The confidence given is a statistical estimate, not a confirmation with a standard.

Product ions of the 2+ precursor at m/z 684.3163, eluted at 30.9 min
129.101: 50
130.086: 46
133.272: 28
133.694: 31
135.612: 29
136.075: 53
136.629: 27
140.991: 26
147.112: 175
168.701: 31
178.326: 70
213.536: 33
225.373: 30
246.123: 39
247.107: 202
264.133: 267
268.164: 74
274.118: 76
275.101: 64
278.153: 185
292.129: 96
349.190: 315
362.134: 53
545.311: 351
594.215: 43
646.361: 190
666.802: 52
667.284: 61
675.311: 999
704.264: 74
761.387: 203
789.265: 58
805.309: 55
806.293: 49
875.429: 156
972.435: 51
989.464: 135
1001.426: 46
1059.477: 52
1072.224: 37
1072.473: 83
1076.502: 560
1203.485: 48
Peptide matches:
- QYSNNDTPVAMK [99%]
Modifications: none | Formula: C57H90N16O21S | Monoisotopic mass: 1366.6187 Da | Bond coverage: 9 of 11 | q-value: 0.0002 | Measured neutral mass: 1366.618 Da | Stretches of unproven order: Q1-Y2, P8-V9
Explained peaks: 675.311 [prec-H2O^2+] | 1076.502 [y10] | 545.311 [y5] | 349.190 [y3] | 264.133 [a2] | 761.387 [y7] | 646.361 [y6] | 278.153 [y2] | 147.112 [y1] | 875.429 [y8] | 989.464 [y9] | 292.129 [b2] | 1072.473 [b10-H2O] | 274.118 [b2-H2O] | 268.164 [int. PVA] | 704.264 [b6-H2O] | 275.101 [b2-NH3] | 805.309 [b7-H2O] | 362.134 [b3-NH3] | 136.075 [Y immonium] | 1059.477 [y10-NH3] | 972.435 [y9-NH3] | 129.101 [y1-H2O] | 806.293 [b7-NH3] | 1001.426 [b9-H2O] | 130.086 [y1-NH3]

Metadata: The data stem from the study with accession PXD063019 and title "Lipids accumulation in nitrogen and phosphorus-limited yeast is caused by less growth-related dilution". The study covers Yarrowia lipolytica and Rhodotorula toruloides. The sample: strain: IFO0880; material: cells; method: label-free data-dependent acquisition, Orbitrap Fusion Lumos. The proteins had been digested by trypsin. The fragmentation method was HCD.